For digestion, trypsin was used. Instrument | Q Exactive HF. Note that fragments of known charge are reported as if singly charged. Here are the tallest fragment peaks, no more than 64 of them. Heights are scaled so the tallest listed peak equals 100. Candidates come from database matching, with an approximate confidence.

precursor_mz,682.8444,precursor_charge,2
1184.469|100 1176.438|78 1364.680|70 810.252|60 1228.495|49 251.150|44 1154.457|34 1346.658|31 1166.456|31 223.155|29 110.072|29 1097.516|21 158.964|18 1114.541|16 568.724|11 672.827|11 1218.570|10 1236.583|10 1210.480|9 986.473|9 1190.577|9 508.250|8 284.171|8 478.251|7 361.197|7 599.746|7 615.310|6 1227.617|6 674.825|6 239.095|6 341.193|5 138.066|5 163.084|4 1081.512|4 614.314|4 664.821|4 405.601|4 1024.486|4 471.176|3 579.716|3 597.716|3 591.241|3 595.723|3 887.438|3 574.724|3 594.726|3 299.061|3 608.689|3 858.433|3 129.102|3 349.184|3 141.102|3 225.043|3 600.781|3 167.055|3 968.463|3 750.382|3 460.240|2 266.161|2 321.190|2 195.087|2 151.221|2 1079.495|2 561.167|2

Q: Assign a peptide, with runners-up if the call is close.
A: HLQELEHHGHK - near certain

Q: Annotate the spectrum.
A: 284.17 = y2; 341.19 = y3; 478.25 = y4; 615.31 = y5; 986.47 = y8; 1114.54 = y9; 1227.62 = y10; 614.31 = y10 2+; 251.15 = b2; 508.25 = b4; 750.38 = b6; 887.44 = b7; 1024.49 = b8; 1081.51 = b9; 1218.57 = b10; 129.10 = y1-H2O; 266.16 = y2-H2O; 460.24 = y4-H2O; 968.46 = y8-H2O; 1097.52 = y9-NH3; 361.20 = b3-H2O; 600.78 = b10-H2O 2+; 223.16 = a2; 1190.58 = a10; 1364.68 = precursor; 110.07 = imm(H)

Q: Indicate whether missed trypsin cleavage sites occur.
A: No site was missed.